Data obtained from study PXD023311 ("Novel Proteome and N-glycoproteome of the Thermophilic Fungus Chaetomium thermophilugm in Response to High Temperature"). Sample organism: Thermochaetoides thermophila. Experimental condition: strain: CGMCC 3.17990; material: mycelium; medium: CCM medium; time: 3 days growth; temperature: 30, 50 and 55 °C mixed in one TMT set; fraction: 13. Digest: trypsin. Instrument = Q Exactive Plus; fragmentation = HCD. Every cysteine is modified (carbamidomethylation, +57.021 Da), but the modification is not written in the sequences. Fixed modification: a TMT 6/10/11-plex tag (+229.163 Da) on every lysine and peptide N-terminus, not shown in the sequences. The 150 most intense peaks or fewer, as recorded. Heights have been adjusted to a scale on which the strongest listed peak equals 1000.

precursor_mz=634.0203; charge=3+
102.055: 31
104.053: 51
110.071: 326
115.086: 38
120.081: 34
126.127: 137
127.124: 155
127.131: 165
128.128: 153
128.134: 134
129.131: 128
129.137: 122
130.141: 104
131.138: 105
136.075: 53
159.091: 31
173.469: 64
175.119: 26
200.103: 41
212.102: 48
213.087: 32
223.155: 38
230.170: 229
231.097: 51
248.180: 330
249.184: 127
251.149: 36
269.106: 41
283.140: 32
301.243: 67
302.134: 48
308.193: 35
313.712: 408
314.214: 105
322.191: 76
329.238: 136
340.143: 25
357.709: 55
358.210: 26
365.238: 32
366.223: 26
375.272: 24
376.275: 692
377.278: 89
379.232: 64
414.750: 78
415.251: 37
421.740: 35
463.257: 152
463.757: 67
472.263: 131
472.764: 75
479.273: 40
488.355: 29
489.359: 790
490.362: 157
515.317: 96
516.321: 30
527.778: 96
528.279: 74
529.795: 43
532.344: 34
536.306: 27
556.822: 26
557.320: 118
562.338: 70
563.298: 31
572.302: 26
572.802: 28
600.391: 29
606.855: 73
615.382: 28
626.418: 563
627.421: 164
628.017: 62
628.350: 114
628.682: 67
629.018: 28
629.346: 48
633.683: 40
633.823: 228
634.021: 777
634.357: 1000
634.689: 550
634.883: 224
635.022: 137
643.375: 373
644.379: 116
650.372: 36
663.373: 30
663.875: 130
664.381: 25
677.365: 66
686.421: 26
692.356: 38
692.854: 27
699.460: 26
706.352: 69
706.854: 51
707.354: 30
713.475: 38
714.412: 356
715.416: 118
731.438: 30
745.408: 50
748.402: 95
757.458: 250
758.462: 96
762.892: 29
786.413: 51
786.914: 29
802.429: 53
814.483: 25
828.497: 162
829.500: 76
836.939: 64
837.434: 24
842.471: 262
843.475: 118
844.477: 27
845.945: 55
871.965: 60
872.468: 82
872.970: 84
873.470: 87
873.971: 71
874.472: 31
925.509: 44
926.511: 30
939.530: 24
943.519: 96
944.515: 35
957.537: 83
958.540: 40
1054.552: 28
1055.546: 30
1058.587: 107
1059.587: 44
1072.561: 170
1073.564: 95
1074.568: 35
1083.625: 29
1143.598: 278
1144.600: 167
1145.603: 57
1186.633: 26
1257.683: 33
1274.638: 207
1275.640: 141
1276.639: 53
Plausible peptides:
#1 VWQAQTEAMHLK (confidence 0.99)
Modified residues: only the fixed ones | Theoretical neutral mass: 1899.0442 Da | Explained intensity: 76% | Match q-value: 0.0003 | Protein's organism: Chaetomium thermophilum | Neutral mass: 1899.039 Da
Matched peaks: 102.055 = imm. E, 104.053 = imm. M, 110.071 = imm. H, 126.127 = tag reporter, 127.124 = tag reporter, 127.131 = tag reporter, 128.128 = tag reporter, 128.134 = tag reporter, 129.131 = tag reporter, 129.137 = tag reporter, 130.141 = tag reporter, 131.138 = tag reporter, 159.091 = imm. W, 200.103 = internal QA, 213.087 = internal TE-H2O, 223.155 = internal HL-CO, 230.170 = tag ion, 231.097 = internal TE, 251.149 = internal HL, 269.106 = internal MH, 301.243 = a1, 302.134 = internal TEA, 313.712 = y3^2, 314.214 = y3^2 isotope, 329.238 = b1, 340.143 = internal AMH, 376.275 = y1, 377.278 = y1 isotope, 379.232 = y4^2, 414.750 = y5^2, 415.251 = y5^2 isotope, 479.273 = y6^2, 489.359 = y2, 490.362 = y2 isotope, 515.317 = b2, 516.321 = b2 isotope, 529.795 = y7^2, 615.382 = a3, 626.418 = y3, 627.421 = y3 isotope, 628.017 = precursor-H2O^3, 628.350 = precursor-NH3^3, 628.682 = precursor-NH3^3 isotope, 629.018 = precursor-NH3^3 2nd isotope, 629.346 = y9^2, 634.021 = precursor^3, 634.357 = precursor^3 isotope, 634.689 = precursor^3 2nd isotope, 635.022 = precursor^3 3rd isotope, 643.375 = b3, 644.379 = b3 isotope, 686.421 = a4, 706.352 = b10^2, 706.854 = b10^2 isotope, 707.354 = b10^2 2nd isotope, 714.412 = b4, 715.416 = b4 isotope, 757.458 = y4, 758.462 = y4 isotope, 762.892 = b11^2, 786.413 = y11^2, 786.914 = y11^2 isotope, 828.497 = y5, 829.500 = y5 isotope, 842.471 = b5, 843.475 = b5 isotope, 844.477 = b5 2nd isotope, 925.509 = b6-H2O, 926.511 = b6-H2O isotope, 939.530 = y6-H2O, 943.519 = b6, 944.515 = b6 isotope, 957.537 = y6, 958.540 = y6 isotope, 1054.552 = b7-H2O, 1058.587 = y7, 1059.587 = y7 isotope, 1072.561 = b7, 1073.564 = b7 isotope, 1074.568 = b7 2nd isotope, 1143.598 = b8, 1144.600 = b8 isotope, 1145.603 = b8 2nd isotope, 1186.633 = y8, 1257.683 = y9, 1274.638 = b9, 1275.640 = b9 isotope, 1276.639 = b9 2nd isotope